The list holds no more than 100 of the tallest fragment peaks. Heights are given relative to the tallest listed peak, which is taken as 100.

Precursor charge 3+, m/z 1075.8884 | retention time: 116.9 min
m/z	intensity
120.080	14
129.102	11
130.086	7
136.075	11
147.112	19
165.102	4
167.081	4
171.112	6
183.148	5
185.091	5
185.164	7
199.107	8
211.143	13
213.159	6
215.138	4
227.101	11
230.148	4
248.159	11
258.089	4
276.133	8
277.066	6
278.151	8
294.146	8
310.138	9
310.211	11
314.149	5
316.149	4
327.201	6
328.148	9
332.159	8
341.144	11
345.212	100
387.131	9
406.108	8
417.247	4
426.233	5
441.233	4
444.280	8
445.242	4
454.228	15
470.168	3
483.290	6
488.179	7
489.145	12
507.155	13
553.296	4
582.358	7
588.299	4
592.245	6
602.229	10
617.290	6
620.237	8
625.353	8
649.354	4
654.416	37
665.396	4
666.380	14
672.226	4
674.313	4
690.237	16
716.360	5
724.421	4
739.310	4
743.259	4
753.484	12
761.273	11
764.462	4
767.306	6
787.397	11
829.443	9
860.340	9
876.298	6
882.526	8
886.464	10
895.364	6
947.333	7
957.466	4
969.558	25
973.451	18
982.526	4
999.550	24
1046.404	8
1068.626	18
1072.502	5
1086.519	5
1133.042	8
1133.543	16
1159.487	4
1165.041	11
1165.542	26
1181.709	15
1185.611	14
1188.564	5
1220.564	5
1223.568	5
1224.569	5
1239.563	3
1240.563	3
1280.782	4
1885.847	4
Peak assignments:
147.11  y1 +K
248.16  y2 +T
345.21  y3 +P
444.28  y4 +V
654.42  y6 +PL
753.48  y7 +V
882.53  y8 +E
969.56  y9 +S
1068.63  y10 +V
1181.71  y11 +L
1280.78  y12 +V
213.16  b2 +VL
310.21  b3 +P
553.30  b5 +EN
666.38  b6 +I
829.44  b7 +Y
886.46  b8 +G
999.55  b9 +I
1185.61  b11 +GE
129.10  y1-H2O
130.09  y1-NH3
230.15  y2-H2O
327.20  y3-H2O
582.36  y11-H2O++
649.35  b6-NH3
982.53  b9-NH3
185.16  a2
171.11  internal-GI
183.15  internal-LP-CO
199.11  internal-PT
211.14  internal-LP
227.10  internal-PE
258.09  internal-PC(cam)
316.15  internal-VSE
341.14  internal-PEN
387.13  internal-EPC(cam)
454.23  internal-LPEN
488.18  internal-PC(cam)ET
617.29  internal-PENIY
674.31  internal-PENIYG
690.24  internal-PC(cam)ETSD
136.08  immonium Y
Top hit: VLPENIYGIGEPC(cam)ETSDAVLVSEVPLVPTK (confidence 0.99)
Calculated mass: 3224.6526 Da | Mass error: -2.9 ppm | Explained intensity: 57% | Bond coverage: 19 of 29 | Residues whose order the peaks leave open: V1-L2, E4-N5, G10-E11, P12-A18, P25-L26

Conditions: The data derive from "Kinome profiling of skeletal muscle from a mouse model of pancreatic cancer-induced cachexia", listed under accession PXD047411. Organism: Mus musculus. Digestion: trypsin. Setup: Q Exactive HF, HCD.